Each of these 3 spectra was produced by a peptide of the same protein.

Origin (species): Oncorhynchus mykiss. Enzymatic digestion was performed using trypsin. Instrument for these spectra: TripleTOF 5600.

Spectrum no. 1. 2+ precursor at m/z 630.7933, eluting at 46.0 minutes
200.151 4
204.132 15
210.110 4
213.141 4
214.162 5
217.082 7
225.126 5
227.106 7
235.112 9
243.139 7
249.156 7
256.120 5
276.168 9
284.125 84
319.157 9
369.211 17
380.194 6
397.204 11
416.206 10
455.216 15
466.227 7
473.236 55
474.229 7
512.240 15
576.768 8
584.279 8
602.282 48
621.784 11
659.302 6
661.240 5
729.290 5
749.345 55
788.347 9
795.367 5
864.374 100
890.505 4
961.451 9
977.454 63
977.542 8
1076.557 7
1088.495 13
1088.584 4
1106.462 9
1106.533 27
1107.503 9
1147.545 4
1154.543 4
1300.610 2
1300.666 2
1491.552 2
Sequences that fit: {"GPELDFEGPDGK": 0.99}
Peak identities:
- y2, 204.132
- y3, 319.157
- y4, 416.206
- y5, 473.236
- y6, 602.282
- y7, 749.345
- y8, 864.374
- y9, 977.454
- b3, 284.125
- b4, 397.204
- b5, 512.240
- b6, 659.302
- b7, 788.347
- y5-18, 455.216
- y6-18, 584.279
- y10-18, 1088.495
- a4, 369.211
- p-18^2, 621.784

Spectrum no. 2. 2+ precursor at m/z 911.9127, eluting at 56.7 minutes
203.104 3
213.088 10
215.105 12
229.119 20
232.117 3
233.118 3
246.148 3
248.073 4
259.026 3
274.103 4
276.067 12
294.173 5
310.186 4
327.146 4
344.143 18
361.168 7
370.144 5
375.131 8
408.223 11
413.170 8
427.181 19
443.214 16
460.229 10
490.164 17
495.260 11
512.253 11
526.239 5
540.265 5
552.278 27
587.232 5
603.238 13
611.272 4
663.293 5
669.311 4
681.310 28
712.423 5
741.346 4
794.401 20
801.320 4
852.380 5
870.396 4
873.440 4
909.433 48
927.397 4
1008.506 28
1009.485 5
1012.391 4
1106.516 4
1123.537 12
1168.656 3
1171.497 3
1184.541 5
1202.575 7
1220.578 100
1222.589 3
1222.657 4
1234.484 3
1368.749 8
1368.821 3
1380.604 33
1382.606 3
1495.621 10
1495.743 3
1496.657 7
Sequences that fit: {"VDIDC[+57.0215]PDVDIEGSGGFK": 0.99}
Peak identities:
- y4, 408.223
- y5, 495.260
- y6, 552.278
- y7, 681.310
- y8, 794.401
- y9, 909.433
- y10, 1008.506
- y11, 1123.537
- y12, 1220.578
- y13, 1380.604
- y14, 1495.621
- b2, 215.105
- b4, 443.214
- b5, 603.238
- y11-17, 1106.516
- y12-18, 1202.575
- PD internal, 213.088
- DI internal, 229.119
- EGS internal, 274.103
- DC[+57.0215] internal, 276.067
- DID internal, 344.143
- PDVD internal, 427.181
- PDVDI internal, 540.265
- PDVDIE internal, 669.311

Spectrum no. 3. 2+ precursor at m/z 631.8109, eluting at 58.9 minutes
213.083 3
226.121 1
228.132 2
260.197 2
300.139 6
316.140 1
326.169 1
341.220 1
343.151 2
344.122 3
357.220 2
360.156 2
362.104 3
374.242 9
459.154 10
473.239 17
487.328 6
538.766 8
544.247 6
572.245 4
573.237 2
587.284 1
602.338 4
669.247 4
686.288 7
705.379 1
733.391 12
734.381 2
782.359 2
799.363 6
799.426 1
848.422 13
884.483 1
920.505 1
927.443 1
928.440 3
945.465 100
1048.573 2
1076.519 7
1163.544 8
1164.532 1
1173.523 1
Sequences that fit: {"VSMPDMDINLK": 0.99}
Peak identities:
- y2, 260.197
- y3, 374.242
- y4, 487.328
- y6, 733.391
- y7, 848.422
- y8, 945.465
- y8^2, 473.239
- y9, 1076.519
- y9^2, 538.766
- y10, 1163.544
- y3-17, 357.220
- y8-18, 927.443
- y8-17, 928.440
- b3-18, 300.139
- INL internal, 341.220
- DMD internal, 362.104
- PDMD internal, 459.154
- PDMDIN internal, 686.288

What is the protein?
Neuroblast differentiation-associated protein AHNAK (A0A8C7TLL2).

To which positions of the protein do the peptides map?
GPELDFEGPDGK (314-325), VSMPDMDINLK (341-351), VDIDCPDVDIEGSGGFK (1161-1177).

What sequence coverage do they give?
In residues: 40 of 1207, or 3%.